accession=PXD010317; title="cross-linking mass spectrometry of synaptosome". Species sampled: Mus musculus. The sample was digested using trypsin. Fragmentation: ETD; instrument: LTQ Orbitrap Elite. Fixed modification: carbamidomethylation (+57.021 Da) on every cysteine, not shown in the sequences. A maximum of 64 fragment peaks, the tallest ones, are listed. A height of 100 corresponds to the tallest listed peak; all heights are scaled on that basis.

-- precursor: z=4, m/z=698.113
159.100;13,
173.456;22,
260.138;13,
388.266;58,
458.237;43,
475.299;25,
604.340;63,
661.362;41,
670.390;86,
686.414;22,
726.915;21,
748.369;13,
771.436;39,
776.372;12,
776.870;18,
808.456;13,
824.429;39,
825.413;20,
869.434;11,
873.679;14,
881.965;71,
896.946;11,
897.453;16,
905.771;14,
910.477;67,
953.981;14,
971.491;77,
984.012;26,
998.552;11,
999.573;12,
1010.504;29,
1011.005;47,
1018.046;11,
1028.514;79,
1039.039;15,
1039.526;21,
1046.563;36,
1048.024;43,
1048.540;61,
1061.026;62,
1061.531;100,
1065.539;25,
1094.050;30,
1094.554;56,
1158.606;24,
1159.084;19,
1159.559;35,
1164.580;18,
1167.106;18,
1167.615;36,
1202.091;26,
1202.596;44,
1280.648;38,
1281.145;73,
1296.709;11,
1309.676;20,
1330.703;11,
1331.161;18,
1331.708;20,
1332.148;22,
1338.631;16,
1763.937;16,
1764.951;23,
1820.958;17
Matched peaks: z2 (260.138), z4 (458.237), z6 (670.390), z7 (771.436), z9 (998.552), z13 (1296.709), z14(2+) (726.915), z15(2+) (808.456), z16(2+) (881.965), z17(2+) (910.477), z18(2+) (984.012), z19(2+) (1065.539), z20(2+) (1094.050), z22(2+) (1202.091), c3 (388.266), c4 (475.299), c5 (604.340), c6 (661.362), c7 (824.429), c8 (971.491), c9 (1028.514), c11 (1338.631), c13(2+) (776.372), c16(2+) (896.946), c18(2+) (1010.504), c19(2+) (1061.026), c21(2+) (1167.106), z9+H (999.573), z16+H (1763.937), z17+H (1820.958), c13(2+) iso1 (776.870), c16(2+) iso1 (897.453), c18(2+) iso1 (1011.005), c19(2+) iso1 (1061.531), z20(2+) iso1 (1094.554), c21(2+) iso1 (1167.615), z22(2+) iso1 (1202.596), z16+H iso1 (1764.951)
Candidate sequences:
1. TIRSEGYFGM(+15.99)YRGAAVNLTLVTPEK, probability 99%
Formula: C124H197N33O38S
Monoisotopic mass: 2788.4218 Da
Share of listed intensity explained: 69%
Backbone bonds with an ion: 16 of 24
Protein: Mitochondrial glutamate carrier 1 (Slc25a22, Q9D6M3)
Species: Mus musculus
Neutral mass: 2788.423 Da
Order not shown by the fragments: T1-R3, A14-V16, N17-L18, L20-V21, T22-P23, E24-K25